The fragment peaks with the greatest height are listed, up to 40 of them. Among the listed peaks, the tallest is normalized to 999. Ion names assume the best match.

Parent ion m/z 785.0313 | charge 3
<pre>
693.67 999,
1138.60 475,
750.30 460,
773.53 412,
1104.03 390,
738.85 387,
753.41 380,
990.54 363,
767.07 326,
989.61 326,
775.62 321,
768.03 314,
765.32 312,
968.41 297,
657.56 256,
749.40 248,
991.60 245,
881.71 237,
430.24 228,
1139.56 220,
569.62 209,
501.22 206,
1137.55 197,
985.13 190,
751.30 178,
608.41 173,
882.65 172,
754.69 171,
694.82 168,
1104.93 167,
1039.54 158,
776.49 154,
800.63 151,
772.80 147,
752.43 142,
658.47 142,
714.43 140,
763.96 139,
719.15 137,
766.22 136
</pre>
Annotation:
- y(7), 753.41
- y(11), 1039.54
- y(12) +V, 1138.60
- y(12)^2+, 569.62
- b(9)^2+, 608.41
- b(11)^2+ +VA, 693.67
- b(13)^2+ +GS, 765.32
- b(20)^2+, 1104.03
- y(10) or b(17)^2+, 968.41
- y(12) isotope, 1139.56
First choice: EFDERPYMFVAGSAYDGTGIK - 0.90
Modified residues: none | Calculated mass: 2352.0732 Da | Intensity explained: 34% | Bonds covered: 6 of 20 | Neutral mass: 2352.072 Da | Order taken from the database: E1-F9, G12-S13, Y15-I20

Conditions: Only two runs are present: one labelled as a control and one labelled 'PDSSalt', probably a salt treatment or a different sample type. Digestion protease: trypsin. Fragmentation | CID. Fragment masses are of low resolution, good to about 0.5 m/z.